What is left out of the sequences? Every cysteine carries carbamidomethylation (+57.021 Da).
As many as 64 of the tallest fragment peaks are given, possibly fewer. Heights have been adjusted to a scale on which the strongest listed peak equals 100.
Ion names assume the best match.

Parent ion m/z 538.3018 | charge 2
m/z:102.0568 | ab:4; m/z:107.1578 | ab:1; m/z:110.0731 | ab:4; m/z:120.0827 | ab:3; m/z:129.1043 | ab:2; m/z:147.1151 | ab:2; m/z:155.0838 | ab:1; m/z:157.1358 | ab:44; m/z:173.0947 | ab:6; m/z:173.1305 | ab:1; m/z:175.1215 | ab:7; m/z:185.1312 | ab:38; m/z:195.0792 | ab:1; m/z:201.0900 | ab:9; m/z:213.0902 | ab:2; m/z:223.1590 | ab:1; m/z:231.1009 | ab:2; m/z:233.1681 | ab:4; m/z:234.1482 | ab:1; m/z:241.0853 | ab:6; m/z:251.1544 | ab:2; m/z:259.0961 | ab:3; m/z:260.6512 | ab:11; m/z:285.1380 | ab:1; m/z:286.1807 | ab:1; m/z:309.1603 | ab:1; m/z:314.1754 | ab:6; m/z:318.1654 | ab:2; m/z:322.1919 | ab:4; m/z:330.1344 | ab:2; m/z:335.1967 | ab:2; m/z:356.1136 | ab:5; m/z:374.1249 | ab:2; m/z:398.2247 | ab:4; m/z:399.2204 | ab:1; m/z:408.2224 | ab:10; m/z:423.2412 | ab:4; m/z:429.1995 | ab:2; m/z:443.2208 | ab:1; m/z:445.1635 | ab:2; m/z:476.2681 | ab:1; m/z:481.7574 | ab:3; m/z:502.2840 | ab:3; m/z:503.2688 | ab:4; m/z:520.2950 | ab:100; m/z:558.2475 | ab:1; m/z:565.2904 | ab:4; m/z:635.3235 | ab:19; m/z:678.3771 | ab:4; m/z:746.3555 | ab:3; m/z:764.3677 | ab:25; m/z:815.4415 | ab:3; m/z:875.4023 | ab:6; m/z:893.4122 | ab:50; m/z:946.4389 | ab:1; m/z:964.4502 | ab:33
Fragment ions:
y1 +K	147.1151
y2 +S	234.1482
y3 +T	335.1967
y5 +TE	565.2904
y6 +I	678.3771
y7 +H	815.4415
y7²⁺	408.2224
y8²⁺ +F	481.7574
b3 +LFH	398.2247
y1-H2O	129.1043
y7-H2O²⁺	399.2204
a2	233.1681
immonium E	102.0568
immonium H	110.0731
immonium F	120.0827
Top hit: LFHITETSK 90%
Mods: none; Elemental formula: C49H78N12O15; Theoretical neutral mass: 1074.5710 Da; Precursor mass error: +16.8 ppm; Protein: DNA-directed RNA polymerase subunit beta' (rpoC, P77839); Position in protein: 630-638; Protein's organism: Brochothrix thermosphacta; Order not fixed by the main ion series: T5-E6
Looks chimeric with: LAEEDPTFR, charge 2, m/z 539.27; its peaks: y1 175.1215, b2 185.1312, b3 314.1754, y2 322.1919, y3 423.2412, b4 443.2208, y4 520.2950, b5 558.2475, y5 635.3235, y6 764.3677, y7 893.4122, y8 964.4502

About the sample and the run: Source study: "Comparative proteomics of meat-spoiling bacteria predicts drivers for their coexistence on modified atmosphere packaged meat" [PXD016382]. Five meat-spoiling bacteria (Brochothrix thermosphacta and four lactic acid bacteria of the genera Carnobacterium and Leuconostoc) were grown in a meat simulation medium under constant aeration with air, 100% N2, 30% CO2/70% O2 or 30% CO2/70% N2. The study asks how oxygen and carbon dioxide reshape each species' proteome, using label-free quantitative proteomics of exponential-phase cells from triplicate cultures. Experimental condition: material: bacterial cells; medium: meat simulation medium; time: exponential growth phase. Digestion: trypsin. Fragmentation was carried out by HCD, with Q Exactive HF-X as the instrument.